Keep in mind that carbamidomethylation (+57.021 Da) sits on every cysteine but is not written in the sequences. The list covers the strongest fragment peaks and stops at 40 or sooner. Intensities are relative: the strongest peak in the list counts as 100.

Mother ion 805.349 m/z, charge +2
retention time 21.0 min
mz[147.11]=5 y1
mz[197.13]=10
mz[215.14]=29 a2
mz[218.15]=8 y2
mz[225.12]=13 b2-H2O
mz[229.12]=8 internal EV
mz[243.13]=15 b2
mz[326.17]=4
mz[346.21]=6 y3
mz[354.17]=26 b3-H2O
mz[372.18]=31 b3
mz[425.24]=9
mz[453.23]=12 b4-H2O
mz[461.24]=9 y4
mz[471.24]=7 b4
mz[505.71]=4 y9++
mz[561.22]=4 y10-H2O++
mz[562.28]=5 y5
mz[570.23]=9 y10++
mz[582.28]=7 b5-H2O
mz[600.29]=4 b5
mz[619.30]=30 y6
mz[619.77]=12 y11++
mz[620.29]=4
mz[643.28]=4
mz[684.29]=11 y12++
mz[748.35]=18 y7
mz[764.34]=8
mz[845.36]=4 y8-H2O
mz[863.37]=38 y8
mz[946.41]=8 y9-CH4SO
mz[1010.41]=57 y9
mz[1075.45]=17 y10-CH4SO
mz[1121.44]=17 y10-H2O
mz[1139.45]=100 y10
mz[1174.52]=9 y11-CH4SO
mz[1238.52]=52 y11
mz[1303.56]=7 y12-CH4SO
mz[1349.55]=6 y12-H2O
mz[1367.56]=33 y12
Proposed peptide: EIEVEM(+15.99)DEGTDQAK
Probability correct: 0.99
Alternatives: none
Formula: C64H104N16O30S; Calculated mass: 1608.6825 Da; Explained intensity: 94%; Bond coverage: 12 of 13; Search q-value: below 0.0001; Species: Ferrimicrobium acidiphilum; Observed mass: 1608.683 Da

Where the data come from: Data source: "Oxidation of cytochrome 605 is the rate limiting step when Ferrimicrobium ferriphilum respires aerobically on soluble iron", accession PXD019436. Taxon: Ferrimicrobium acidiphilum DSM 19497. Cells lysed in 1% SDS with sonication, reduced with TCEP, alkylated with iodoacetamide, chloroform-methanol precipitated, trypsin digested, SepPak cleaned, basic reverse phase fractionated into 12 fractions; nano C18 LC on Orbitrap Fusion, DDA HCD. Sample details: strain: DSM 19497; material: cells. Proteins were cut into peptides with trypsin. Mass spectrometer Orbitrap Fusion, fragmentation HCD.